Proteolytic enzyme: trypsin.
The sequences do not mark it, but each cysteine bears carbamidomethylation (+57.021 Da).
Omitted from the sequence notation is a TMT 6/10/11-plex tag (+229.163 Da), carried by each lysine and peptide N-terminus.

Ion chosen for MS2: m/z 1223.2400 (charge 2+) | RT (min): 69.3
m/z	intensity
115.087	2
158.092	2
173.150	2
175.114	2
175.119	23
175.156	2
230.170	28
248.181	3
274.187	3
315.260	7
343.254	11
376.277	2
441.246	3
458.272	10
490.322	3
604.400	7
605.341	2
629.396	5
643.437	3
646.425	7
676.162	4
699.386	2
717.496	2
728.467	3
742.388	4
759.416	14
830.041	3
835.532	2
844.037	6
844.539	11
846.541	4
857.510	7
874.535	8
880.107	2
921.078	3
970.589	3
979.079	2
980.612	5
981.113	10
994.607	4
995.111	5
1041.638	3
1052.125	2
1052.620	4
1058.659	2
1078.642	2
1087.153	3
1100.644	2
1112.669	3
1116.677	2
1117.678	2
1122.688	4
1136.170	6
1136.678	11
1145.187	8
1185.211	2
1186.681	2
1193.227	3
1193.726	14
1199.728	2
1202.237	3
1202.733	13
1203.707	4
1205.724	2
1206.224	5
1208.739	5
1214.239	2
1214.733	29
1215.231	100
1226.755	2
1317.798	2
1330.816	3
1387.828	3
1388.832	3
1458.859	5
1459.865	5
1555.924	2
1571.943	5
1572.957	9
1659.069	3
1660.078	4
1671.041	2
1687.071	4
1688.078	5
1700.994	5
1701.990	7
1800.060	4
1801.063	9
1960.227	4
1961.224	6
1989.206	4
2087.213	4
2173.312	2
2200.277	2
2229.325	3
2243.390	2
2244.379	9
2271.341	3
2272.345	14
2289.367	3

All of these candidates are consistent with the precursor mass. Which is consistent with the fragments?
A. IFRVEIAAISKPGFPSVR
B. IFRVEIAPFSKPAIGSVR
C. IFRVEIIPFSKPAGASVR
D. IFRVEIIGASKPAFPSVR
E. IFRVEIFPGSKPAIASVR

A fits best. Matched fragment ions of the b and y series: 22 for A, 15 for B, 13 for C, 17 for D and 14 for E.

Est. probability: 99%
Fragment ions: prec-NH3++ (1214.733), intact tag (230.170), y1 (175.119), y7 (759.416), b1 (343.254), b11++ 13C (844.539), y4 (458.272), y13 13C (1572.957), y15 13C (1801.063), b5 (874.535), b5-NH3 (857.510), y14 13C (1701.990), a1 (315.260), b3 (646.425), b11++ (844.037), y12 13C (1459.865), b3-NH3 (629.396), b14++ 13C (995.111), y13 (1571.943), y14 (1700.994), b11 13C (1688.078), y12 (1458.859), a5 (846.541), a11 13C (1660.078), y17++ 13C (1052.620), y15 (1800.060), b11 (1687.071), y9 (1203.707), y7-NH3 (742.388), b14++ (994.607), y11 13C (1388.832), b4-NH3 (728.467), a11 (1659.069), y4-NH3 (441.246), b7-NH3 (1041.638), b6-NH3 (970.589), b8-NH3 (1112.669), y11 (1387.828), y2 (274.187), b13++ (921.078), b2 (490.322), prec-H2O++ (1214.239), y8 13C (1117.678), b11-NH3++ (835.532), b7 (1058.659), y17++ (1052.125), y8 (1116.677), y5 (605.341), y1-NH3 (158.092), y9-NH3 (1186.681)